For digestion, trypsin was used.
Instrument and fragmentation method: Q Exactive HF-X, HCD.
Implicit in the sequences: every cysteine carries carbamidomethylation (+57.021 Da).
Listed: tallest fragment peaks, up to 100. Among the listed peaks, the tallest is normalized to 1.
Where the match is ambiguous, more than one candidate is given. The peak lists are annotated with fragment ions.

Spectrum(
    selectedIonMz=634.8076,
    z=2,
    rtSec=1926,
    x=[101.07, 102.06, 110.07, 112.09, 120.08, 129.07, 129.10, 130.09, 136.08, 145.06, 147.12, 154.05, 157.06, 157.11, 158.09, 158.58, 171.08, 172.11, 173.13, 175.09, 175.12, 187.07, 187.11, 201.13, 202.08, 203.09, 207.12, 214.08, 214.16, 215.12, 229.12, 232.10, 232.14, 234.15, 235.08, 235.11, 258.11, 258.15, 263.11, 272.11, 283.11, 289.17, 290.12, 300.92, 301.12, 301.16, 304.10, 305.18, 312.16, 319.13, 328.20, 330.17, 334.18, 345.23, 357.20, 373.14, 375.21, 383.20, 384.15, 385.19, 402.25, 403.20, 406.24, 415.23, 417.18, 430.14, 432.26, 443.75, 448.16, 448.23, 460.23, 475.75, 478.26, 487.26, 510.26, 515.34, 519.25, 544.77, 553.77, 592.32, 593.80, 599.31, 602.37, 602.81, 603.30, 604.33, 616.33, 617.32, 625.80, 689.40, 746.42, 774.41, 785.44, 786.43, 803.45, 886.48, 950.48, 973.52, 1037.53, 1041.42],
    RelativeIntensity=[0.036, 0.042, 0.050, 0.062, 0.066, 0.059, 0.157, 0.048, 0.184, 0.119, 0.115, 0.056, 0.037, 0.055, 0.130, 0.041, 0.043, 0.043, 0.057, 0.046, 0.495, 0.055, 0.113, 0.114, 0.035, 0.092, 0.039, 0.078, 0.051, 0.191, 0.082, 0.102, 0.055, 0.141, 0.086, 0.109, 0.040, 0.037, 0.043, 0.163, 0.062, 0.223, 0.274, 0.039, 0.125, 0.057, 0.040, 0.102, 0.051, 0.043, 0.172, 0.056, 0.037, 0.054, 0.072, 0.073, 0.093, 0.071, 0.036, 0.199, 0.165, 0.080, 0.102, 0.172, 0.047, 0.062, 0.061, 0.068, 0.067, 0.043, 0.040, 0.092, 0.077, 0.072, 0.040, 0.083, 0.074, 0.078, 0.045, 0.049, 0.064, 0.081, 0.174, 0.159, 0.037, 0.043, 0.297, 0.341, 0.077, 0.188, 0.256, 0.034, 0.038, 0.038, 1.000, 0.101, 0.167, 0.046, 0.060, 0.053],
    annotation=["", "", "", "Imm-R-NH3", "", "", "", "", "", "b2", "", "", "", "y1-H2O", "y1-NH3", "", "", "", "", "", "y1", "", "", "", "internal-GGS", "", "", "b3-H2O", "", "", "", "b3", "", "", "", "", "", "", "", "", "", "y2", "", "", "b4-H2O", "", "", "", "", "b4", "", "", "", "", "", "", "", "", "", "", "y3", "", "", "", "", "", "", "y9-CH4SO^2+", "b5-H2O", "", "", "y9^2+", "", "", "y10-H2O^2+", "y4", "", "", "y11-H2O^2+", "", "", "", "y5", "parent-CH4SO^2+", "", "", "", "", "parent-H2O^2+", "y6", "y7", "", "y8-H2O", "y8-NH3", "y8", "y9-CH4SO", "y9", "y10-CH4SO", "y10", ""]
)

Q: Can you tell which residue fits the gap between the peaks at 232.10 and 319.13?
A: The gap is 87.03, which matches serine (S), residue mass 87.03.

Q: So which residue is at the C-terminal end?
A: Arginine, i.e. R.

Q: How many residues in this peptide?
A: The peptide has 13 residues.

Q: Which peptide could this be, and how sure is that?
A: SGSSM(ox)GGSSLLNR, probability 0.99

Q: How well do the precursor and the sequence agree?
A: Calc. m/z 634.7986, error +14.2 ppm.

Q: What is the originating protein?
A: ATP-dependent DNA helicase (pcrA, A0AAW9K382, Carnobacterium maltaromaticum), residues 657 to 669.

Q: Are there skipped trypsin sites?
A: No site was missed.

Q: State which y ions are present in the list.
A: y1, y2, y3, y4, y5, y6, y7, y8, y9 and y10.